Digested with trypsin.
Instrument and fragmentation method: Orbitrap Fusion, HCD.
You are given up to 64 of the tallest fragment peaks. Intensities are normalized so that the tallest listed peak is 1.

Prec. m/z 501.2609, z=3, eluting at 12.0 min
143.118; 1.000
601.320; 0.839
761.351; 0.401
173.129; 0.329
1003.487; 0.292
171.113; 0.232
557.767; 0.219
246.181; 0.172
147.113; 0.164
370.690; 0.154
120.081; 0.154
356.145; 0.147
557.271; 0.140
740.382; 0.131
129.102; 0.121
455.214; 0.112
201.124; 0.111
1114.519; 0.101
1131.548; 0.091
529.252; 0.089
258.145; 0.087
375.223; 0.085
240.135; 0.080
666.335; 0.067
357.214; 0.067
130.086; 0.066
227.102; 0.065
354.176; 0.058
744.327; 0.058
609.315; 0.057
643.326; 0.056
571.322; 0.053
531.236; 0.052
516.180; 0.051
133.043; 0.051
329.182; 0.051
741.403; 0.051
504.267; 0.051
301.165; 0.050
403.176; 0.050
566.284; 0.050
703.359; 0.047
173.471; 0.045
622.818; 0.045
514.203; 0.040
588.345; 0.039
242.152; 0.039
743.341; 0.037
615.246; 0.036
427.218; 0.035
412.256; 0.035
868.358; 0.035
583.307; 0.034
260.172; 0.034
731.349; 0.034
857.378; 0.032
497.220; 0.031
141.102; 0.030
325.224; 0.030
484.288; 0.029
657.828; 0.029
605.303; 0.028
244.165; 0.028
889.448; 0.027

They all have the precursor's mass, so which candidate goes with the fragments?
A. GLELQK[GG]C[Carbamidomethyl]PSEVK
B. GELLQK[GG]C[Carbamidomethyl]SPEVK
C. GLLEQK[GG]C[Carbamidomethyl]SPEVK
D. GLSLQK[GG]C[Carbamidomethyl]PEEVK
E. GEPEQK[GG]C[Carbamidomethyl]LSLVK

Final answer: D, GLSLQK[GG]C[Carbamidomethyl]PEEVK. Tally of matched b and y ions: 5 for A, 3 for B, 5 for C, 13 for D and 2 for E.

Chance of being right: 99%
Ion assignments:
y1-18	129.10
y1-17	130.09
imm. C(cam)	133.04
a2	143.12
y1	147.11
b2	171.11
LS-28 internal	173.13
LS internal	201.12
PE internal	227.10
b3-18	240.14
LQ internal	242.15
y2	246.18
b3	258.15
y5^2	301.17
SLQ internal	329.18
PEE internal	356.15
y3-18	357.21
y3	375.22
K[GG]C[Carbamidomethyl] internal	403.18
PEEV internal	455.21
LQK[GG] internal	484.29
y4	504.27
C[Carbamidomethyl]PEE internal	516.18
QK[GG]C[Carbamidomethyl] internal	531.24
y8-18^2	557.27
y8-17^2	557.77
SLQK[GG] internal	571.32
y5-18	583.31
y5	601.32
y9^2	622.82
y10-17^2	657.83
y10^2	666.34
y6-18	743.34
y6-17	744.33
y6	761.35
y7	1003.49
y8-17	1114.52
y8	1131.55